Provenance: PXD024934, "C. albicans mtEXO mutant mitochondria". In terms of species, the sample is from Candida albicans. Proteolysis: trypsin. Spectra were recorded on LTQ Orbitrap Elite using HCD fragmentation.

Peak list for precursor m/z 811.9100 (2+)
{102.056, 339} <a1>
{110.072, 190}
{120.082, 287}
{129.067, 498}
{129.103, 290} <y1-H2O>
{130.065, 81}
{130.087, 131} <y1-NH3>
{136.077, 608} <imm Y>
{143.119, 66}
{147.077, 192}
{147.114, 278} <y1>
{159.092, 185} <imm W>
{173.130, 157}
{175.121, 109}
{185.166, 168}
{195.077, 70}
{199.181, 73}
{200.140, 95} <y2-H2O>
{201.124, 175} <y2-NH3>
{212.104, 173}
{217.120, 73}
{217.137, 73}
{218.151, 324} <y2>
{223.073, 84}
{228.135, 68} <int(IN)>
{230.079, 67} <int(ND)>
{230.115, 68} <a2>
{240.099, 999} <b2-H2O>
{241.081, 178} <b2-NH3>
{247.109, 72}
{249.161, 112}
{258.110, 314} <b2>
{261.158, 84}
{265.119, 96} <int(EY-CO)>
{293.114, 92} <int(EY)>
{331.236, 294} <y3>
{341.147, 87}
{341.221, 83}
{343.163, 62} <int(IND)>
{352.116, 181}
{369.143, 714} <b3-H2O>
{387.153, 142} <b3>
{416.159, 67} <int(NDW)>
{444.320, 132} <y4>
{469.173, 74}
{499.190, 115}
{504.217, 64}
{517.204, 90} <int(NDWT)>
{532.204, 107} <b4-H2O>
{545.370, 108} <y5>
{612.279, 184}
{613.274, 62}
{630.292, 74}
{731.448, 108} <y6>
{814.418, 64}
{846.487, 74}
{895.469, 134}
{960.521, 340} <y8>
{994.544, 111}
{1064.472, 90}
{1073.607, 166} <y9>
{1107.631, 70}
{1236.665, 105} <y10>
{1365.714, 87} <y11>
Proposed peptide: EQEYINDWTIIAK
Estimated confidence: near certain
Modified residues: none
Formula: C74H111N17O24
Mass error: +4.1 ppm
Intensity explained: 63%
Backbone bonds with an ion: 10 of 12
Observed mass: 1621.805 Da
Order not shown by the fragments: E1-Q2, N6-D7